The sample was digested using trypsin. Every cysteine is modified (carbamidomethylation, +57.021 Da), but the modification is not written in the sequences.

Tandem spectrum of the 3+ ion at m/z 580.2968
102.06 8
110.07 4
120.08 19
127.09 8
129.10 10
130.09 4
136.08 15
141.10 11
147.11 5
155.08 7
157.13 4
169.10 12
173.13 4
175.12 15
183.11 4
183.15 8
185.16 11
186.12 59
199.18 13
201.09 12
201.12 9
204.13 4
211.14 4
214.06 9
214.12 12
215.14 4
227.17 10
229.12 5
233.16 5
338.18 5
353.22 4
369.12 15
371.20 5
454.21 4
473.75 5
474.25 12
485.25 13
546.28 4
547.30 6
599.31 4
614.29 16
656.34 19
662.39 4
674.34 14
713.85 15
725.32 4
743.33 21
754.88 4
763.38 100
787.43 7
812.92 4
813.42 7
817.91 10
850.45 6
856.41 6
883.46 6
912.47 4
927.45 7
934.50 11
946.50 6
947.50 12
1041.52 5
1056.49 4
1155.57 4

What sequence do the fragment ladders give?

Charge 3+ and m/z 580.2968 put the neutral mass of the precursor at 1737.869 Da.

y ions: C-terminus first, starting mass water plus a proton (19.018):
y1 175.12: +156.10 = R
y2 338.18: +163.06 = Y
y3 485.25: +147.07 = F
y4 614.29: +129.04 = E
y5 743.33: +129.04 = E
y6 856.41: +113.08 = L/I
y7 927.45: +71.04 = A
y8 1056.49: +129.04 = E
y9 1155.57: +99.08 = V
Gap between the last y ion and the whole peptide (MH+): 583.31 = a stretch that the mass alone does not identify

b-ion series, N-terminus onward, starting at 1.007 (a proton):
b2 214.12: +213.11 = tentatively G + R, or N + V, order unknown
b ion 883.46: +669.34 = a stretch that the mass alone does not identify

Joining the ladders at b 214.12 and y 1155.57: 370.19 = a stretch that the mass alone does not identify

Partial sequence: [gap 213.11][gap 370.19]VEALEEFYR. L is written for L/I.

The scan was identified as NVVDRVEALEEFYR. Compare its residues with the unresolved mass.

213.11 = NV (calculated 213.111)
370.19 = VDR (calculated 370.196)
Whole peptide: calculated 1737.869 Da, measured 1737.869.

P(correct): 0.99
Identified fragments: 175.12 is y1, 338.18 is y2, 485.25 is y3, 614.29 is y4, 743.33 is y5, 856.41 is y6, 927.45 is y7, 1056.49 is y8, 1155.57 is y9, 656.34 is y10 2+, 713.85 is y11 2+, 763.38 is y12 2+, 812.92 is y13 2+, 214.12 is b2, 883.46 is b8, 725.32 is y5-H2O, 186.12 is a2, 201.09 is internal EA, 201.12 is internal VE-CO, 229.12 is internal VE, 371.20 is internal VDR, 102.06 is E immonium, 120.08 is F immonium, 136.08 is Y immonium, 813.42 is y13 2+ iso1